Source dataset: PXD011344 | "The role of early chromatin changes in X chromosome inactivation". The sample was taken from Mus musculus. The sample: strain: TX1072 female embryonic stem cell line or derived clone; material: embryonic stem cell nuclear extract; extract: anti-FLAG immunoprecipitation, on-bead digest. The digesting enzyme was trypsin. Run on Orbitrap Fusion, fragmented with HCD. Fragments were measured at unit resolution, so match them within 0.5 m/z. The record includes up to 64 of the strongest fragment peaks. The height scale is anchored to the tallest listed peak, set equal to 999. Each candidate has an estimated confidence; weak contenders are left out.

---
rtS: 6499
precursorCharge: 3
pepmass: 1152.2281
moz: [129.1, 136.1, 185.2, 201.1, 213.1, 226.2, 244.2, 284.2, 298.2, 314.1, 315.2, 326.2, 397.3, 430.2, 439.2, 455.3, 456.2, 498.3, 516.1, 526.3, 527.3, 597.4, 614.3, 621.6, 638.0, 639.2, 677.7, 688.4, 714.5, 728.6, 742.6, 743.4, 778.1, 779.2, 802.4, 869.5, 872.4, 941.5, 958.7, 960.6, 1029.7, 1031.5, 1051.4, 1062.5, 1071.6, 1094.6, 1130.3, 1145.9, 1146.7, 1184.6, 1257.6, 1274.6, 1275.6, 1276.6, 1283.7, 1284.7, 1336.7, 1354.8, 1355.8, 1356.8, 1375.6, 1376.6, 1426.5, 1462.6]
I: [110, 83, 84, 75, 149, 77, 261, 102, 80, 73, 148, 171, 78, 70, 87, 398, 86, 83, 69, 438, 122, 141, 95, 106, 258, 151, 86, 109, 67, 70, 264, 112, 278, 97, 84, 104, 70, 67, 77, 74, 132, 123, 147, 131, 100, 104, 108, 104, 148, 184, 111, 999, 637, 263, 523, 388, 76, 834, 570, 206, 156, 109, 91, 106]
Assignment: (pyro)-QITPPTAELHLVAPDLEALSTPDSCEENNAAPK - fairly confident, 90%
Formula: C149H236N38O54S
Theoretical neutral mass: 3453.6610 Da
Precursor error: +0.4 ppm
Explained intensity: 57%
Backbone bonds with an ion: 14 of 32
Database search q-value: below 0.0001
Neutral mass: 3453.662 Da
Peak annotations: 1274.6 y12; 1354.8 b13; 1275.6 y12 M+1; 1355.8 b13 M+1; 1283.7 b12; 1284.7 b12 M+1; 244.2 y2; 638.0 y12^2; 1184.6 b11; 326.2 b3; 1375.6 y13; 315.2 y3; 1051.4 y20^2; 597.4 y6-NH3; 1062.5 y10; 743.4 y7; 129.1 y1-H2O; 688.4 y13^2; 1376.6 y13 M+1; 1462.6 y14; 1071.6 b10; 614.3 y6; 298.2 a3 or y3-NH3; 226.2 y2-H2O; 1336.7 b13-H2O; 872.4 y8